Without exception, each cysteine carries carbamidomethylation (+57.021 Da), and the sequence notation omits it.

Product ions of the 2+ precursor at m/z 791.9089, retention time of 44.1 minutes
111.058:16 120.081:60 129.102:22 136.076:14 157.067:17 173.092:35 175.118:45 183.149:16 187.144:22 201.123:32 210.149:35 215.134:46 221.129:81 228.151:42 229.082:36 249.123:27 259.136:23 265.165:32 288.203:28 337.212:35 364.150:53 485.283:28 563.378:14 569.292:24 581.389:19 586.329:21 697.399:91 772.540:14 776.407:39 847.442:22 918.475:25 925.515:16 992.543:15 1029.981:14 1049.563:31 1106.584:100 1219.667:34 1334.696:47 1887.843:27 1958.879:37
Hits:
1. TFDLGGGELLYELR (secure)
Modified residues: none
Calculated monoisotopic mass: 1581.8039 Da
Share of listed intensity explained: 40%
Bonds covered: 7 of 13
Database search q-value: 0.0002
Order not fixed by the main ion series: T1-F2, G7-E12
Peak labels:
175.118  y1
288.203  y2
992.543  y8
1049.563  y9
1106.584  y10
1219.667  y11
1334.696  y12
249.123  b2
364.150  b3
221.129  a2
120.081  imm. F
136.076  imm. Y

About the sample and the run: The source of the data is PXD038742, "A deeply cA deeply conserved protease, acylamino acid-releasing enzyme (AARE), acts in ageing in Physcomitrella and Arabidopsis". Protein digestion was performed with trypsin. Instrument | Q Exactive.